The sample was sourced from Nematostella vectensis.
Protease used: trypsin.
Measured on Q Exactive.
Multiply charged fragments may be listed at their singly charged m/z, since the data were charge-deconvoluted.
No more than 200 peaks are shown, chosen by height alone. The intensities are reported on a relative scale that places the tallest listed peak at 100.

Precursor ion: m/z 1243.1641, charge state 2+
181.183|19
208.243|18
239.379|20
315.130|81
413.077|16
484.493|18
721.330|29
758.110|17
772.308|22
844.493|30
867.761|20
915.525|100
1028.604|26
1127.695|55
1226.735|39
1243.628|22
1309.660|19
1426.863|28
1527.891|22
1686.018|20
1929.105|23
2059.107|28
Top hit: AQDIEAGDGTTTVVVIAGSLLNAAAK (prob. 90%)
Modified residues: none | Chemical formula: C106H181N29O39 | Monoisotopic mass: 2484.3071 Da | Error: +2.6 ppm | Explained intensity: 57% | Backbone bonds with an ion: 8 of 25 | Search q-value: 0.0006 | Organism: Nematostella vectensis
Ions assigned: y9 = 844.49, y10 = 915.53, y11 = 1028.60, y12 = 1127.70, y13 = 1226.74, y15 = 1426.86, y16 = 1527.89, b3 = 315.13